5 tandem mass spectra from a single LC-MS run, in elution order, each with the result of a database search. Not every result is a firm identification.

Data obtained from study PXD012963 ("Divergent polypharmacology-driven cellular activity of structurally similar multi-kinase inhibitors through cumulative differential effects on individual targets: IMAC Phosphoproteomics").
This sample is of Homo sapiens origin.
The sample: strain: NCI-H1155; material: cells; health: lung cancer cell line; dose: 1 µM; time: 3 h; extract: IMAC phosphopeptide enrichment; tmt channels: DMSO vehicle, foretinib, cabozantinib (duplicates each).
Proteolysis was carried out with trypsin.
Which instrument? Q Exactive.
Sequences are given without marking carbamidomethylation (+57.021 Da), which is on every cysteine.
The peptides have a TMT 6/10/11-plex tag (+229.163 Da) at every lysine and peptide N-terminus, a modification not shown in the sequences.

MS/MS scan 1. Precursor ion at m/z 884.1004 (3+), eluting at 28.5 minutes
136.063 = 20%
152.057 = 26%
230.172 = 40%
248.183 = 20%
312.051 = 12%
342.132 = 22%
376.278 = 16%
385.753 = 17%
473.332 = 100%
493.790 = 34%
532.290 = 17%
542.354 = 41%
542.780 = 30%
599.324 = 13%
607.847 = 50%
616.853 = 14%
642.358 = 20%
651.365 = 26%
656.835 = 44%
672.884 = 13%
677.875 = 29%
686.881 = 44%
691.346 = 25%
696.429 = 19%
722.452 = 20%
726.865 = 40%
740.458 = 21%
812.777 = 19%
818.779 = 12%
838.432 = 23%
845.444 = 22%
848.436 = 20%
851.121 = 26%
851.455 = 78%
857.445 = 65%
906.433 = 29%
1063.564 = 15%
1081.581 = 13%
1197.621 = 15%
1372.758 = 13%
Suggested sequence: KNS[+79.9663]TDLDSAPEDPTS[+79.9663]PK isolated at M+1
Reliability: highly likely
Other possibilities: none close
Theoretical neutral mass: 2648.2592 Da | Protein: Protein capicua homolog (CIC, Q96RK0) | Order taken from the database: K1-D5, S8-D12, P13-S15
Peak annotations:
136.063 = 20% = unknown
152.057 = 26% = unknown
230.172 = 40% = whole tag
248.183 = 20% = unknown
312.051 = 12% = unknown
342.132 = 22% = internal-PED
376.278 = 16% = y(1)
385.753 = 17% = b(3)-H3PO4^2+
473.332 = 100% = y(2)
493.790 = 34% = b(5)-H3PO4^2+
532.290 = 17% = unknown
542.354 = 41% = y(3)-H3PO4
542.780 = 30% = b(5)^2+
599.324 = 13% = b(6)^2+
607.847 = 50% = b(7)-H3PO4^2+
616.853 = 14% = unknown
642.358 = 20% = unknown
651.365 = 26% = b(8)-H3PO4^2+
656.835 = 44% = b(7)^2+
672.884 = 13% = unknown
677.875 = 29% = unknown
686.881 = 44% = b(9)-H3PO4^2+
691.346 = 25% = b(8)-H2O^2+
696.429 = 19% = unknown
722.452 = 20% = unknown
726.865 = 40% = b(9)-H2O^2+
740.458 = 21% = y(5)-H3PO4
812.777 = 19% = unknown
818.779 = 12% = unknown
838.432 = 23% = y(5)
845.444 = 22% = unknown
848.436 = 20% = unknown
851.121 = 26% = unknown
851.455 = 78% = b(3)-NH3
857.445 = 65% = b(12)-H3PO4^2+
906.433 = 29% = b(12)^2+
1063.564 = 15% = unknown
1081.581 = 13% = y(8)-H3PO4
1197.621 = 15% = unknown
1372.758 = 13% = b(9)-H3PO4

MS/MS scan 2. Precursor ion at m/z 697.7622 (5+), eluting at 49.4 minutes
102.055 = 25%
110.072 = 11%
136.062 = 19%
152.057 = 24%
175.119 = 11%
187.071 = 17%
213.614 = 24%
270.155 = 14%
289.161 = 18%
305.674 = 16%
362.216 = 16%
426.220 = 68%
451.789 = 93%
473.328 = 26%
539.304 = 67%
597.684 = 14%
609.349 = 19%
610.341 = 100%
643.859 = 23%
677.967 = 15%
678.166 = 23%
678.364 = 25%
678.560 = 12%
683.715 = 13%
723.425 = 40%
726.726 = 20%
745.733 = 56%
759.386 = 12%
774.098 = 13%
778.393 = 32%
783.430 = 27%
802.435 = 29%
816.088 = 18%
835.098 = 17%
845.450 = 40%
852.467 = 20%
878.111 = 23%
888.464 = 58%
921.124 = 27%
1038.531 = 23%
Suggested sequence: SKLDWES[+79.9663]FKEEEGIGEELAIHNR isolated at M+1
Reliability: almost certain
Other possibilities: none close
Theoretical neutral mass: 3482.7692 Da | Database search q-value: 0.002 | Protein: Craniofacial development protein 1 (CFDP1, Q9UEE9) | Order taken from the database: S1-D4, W5-E6, S7-E12
Peak annotations:
102.055 = 25% = Imm-E
110.072 = 11% = Imm-H
136.062 = 19% = unknown
152.057 = 24% = unknown
175.119 = 11% = y(1)
187.071 = 17% = internal-EG
213.614 = 24% = y(3)^2+
270.155 = 14% = y(4)^2+
289.161 = 18% = y(2)
305.674 = 16% = y(5)^2+
362.216 = 16% = y(6)^2+
426.220 = 68% = y(3)
451.789 = 93% = b(4)^2+
473.328 = 26% = unknown
539.304 = 67% = y(4)
597.684 = 14% = unknown
609.349 = 19% = b(6)^2+
610.341 = 100% = y(5)
643.859 = 23% = b(7)-H3PO4^2+
677.967 = 15% = p-H3PO4^5+
678.166 = 23% = p-H3PO4^5+ isotope
678.364 = 25% = p-H3PO4^5+ 2nd isotope
678.560 = 12% = p-H3PO4^5+ 3rd isotope
683.715 = 13% = unknown
723.425 = 40% = y(6)
726.726 = 20% = unknown
745.733 = 56% = unknown
759.386 = 12% = b(12)^3+
774.098 = 13% = unknown
778.393 = 32% = b(13)^3+
783.430 = 27% = unknown
802.435 = 29% = unknown
816.088 = 18% = b(14)^3+
835.098 = 17% = b(15)^3+
845.450 = 40% = unknown
852.467 = 20% = y(7)
878.111 = 23% = b(16)^3+
888.464 = 58% = unknown
921.124 = 27% = b(17)^3+
1038.531 = 23% = y(9)

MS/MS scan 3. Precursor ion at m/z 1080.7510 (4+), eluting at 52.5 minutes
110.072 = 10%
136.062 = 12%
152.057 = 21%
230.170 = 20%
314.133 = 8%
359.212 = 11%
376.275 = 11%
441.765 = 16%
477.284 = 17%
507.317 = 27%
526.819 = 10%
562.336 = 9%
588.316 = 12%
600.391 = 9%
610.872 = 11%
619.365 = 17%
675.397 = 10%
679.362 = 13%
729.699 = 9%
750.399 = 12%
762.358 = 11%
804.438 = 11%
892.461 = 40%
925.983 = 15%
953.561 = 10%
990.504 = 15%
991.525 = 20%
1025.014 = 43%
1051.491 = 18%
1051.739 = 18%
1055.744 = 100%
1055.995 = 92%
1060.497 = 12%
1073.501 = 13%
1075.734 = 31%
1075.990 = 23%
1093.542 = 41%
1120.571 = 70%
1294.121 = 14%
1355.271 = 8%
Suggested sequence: EFITGDVEPTDAESEWHS[+79.9663]ENEEEEKLAGDMK isolated at M+1
Reliability: highly likely
Other possibilities: none close
Theoretical neutral mass: 4317.9757 Da | Protein: Nucleosome assembly protein 1-like 4 (NAP1L4, Q99733) | Order taken from the database: F2-I3, T4-D6, P9-S18, N20-E21, K25-L26, G28-D29
Peak annotations:
110.072 = 10% = Imm-H
136.062 = 12% = unknown
152.057 = 21% = unknown
230.170 = 20% = whole tag
314.133 = 8% = internal-PTD
359.212 = 11% = b(1)
376.275 = 11% = y(1)
441.765 = 16% = unknown
477.284 = 17% = unknown
507.317 = 27% = y(2)
526.819 = 10% = unknown
562.336 = 9% = unknown
588.316 = 12% = unknown
600.391 = 9% = internal-EKL
610.872 = 11% = y(7)^2+
619.365 = 17% = b(3)
675.397 = 10% = y(8)^2+
679.362 = 13% = y(4)
729.699 = 9% = unknown
750.399 = 12% = y(5)
762.358 = 11% = unknown
804.438 = 11% = y(10)^2+
892.461 = 40% = b(6)
925.983 = 15% = y(12)^2+
953.561 = 10% = unknown
990.504 = 15% = y(13)^2+
991.525 = 20% = b(7)
1025.014 = 43% = y(14)-H3PO4^2+
1051.491 = 18% = unknown
1051.739 = 18% = unknown
1055.744 = 100% = unknown
1055.995 = 92% = p-H3PO4^4+
1060.497 = 12% = unknown
1073.501 = 13% = unknown
1075.734 = 31% = unknown
1075.990 = 23% = p-H2O^4+
1093.542 = 41% = y(15)-H3PO4^2+
1120.571 = 70% = b(8)
1294.121 = 14% = unknown
1355.271 = 8% = unknown

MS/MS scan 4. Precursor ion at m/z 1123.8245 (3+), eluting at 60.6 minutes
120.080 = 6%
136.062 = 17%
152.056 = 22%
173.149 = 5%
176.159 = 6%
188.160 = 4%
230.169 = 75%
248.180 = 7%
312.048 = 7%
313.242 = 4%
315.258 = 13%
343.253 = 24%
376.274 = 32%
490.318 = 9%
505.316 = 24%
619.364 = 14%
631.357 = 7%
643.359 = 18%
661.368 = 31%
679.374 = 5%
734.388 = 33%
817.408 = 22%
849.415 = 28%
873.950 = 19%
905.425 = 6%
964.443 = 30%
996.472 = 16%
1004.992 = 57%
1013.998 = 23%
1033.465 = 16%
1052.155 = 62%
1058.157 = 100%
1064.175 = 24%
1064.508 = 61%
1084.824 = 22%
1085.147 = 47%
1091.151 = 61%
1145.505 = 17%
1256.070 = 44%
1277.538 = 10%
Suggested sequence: LFEDDDS[+79.9663]NEKLFDEEEDSS[+79.9663]EK isolated at M+2
Reliability: more likely than not
Other possibilities: LFEDDDS[+79.9663]NEKLFDEEEDS[+79.9663]SEK isolated at M+2, less likely
The site of the modification is ambiguous.
Protein: 17S U2 SnRNP complex component HTATSF1 (HTATSF1, O43719)
Peak annotations under the best match:
120.080 = 6% = Imm-F
136.062 = 17% = unknown
152.056 = 22% = unknown
173.149 = 5% = unknown
176.159 = 6% = unknown
188.160 = 4% = unknown
230.169 = 75% = whole tag
248.180 = 7% = unknown
312.048 = 7% = unknown
313.242 = 4% = unknown
315.258 = 13% = a(1)
343.253 = 24% = b(1)
376.274 = 32% = y(1)
490.318 = 9% = b(2)
505.316 = 24% = y(2)
619.364 = 14% = b(3)
631.357 = 7% = unknown
643.359 = 18% = unknown
661.368 = 31% = y(4)-H3PO4
679.374 = 5% = unknown
734.388 = 33% = b(4)
817.408 = 22% = b(10)-H3PO4^2+
849.415 = 28% = b(5)
873.950 = 19% = b(11)-H3PO4^2+
905.425 = 6% = unknown
964.443 = 30% = b(6)
996.472 = 16% = b(12)^2+
1004.992 = 57% = b(13)-H3PO4^2+
1013.998 = 23% = unknown
1033.465 = 16% = b(7)-H3PO4
1052.155 = 62% = unknown
1058.157 = 100% = unknown
1064.175 = 24% = unknown
1064.508 = 61% = unknown
1084.824 = 22% = unknown
1085.147 = 47% = unknown
1091.151 = 61% = unknown
1145.505 = 17% = unknown
1256.070 = 44% = b(17)-H3PO4^2+
1277.538 = 10% = unknown

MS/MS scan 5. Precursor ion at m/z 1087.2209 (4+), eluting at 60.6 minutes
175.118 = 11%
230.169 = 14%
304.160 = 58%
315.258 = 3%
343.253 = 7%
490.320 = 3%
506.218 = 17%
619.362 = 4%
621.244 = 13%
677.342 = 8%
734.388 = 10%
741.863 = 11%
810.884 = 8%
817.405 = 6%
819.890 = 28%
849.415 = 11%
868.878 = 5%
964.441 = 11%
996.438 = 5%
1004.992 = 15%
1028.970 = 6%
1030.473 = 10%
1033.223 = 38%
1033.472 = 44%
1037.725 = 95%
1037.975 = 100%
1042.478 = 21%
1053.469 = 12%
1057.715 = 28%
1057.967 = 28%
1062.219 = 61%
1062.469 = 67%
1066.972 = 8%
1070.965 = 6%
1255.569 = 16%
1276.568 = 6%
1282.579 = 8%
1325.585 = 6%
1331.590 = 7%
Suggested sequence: LFEDDDS[+79.9663]NEKLFDEEEDSS[+79.9663]EKLFDDSDER isolated at M+1
Reliability: about even
Other possibilities: LFEDDDS[+79.9663]NEKLFDEEEDS[+79.9663]SEKLFDDSDER isolated at M+1, about even
The site of the modification is ambiguous.
Protein: 17S U2 SnRNP complex component HTATSF1 (HTATSF1, O43719)
Peak annotations under the best match:
175.118 = 11% = y(1)
230.169 = 14% = whole tag
304.160 = 58% = y(2)
315.258 = 3% = a(1)
343.253 = 7% = b(1)
490.320 = 3% = b(2)
506.218 = 17% = y(4)
619.362 = 4% = b(3)
621.244 = 13% = y(5)
677.342 = 8% = y(9)^2+
734.388 = 10% = b(4)
741.863 = 11% = y(10)^2+
810.884 = 8% = unknown
817.405 = 6% = b(10)-H3PO4^2+
819.890 = 28% = y(12)-H3PO4^2+
849.415 = 11% = b(5)
868.878 = 5% = y(12)^2+
964.441 = 11% = b(6)
996.438 = 5% = unknown
1004.992 = 15% = b(13)-H3PO4^2+
1028.970 = 6% = unknown
1030.473 = 10% = unknown
1033.223 = 38% = unknown
1033.472 = 44% = unknown
1037.725 = 95% = unknown
1037.975 = 100% = unknown
1042.478 = 21% = unknown
1053.469 = 12% = unknown
1057.715 = 28% = unknown
1057.967 = 28% = unknown
1062.219 = 61% = unknown
1062.469 = 67% = p-H3PO4^4+
1066.972 = 8% = unknown
1070.965 = 6% = y(16)-H3PO4^2+
1255.569 = 16% = unknown
1276.568 = 6% = unknown
1282.579 = 8% = unknown
1325.585 = 6% = unknown
1331.590 = 7% = unknown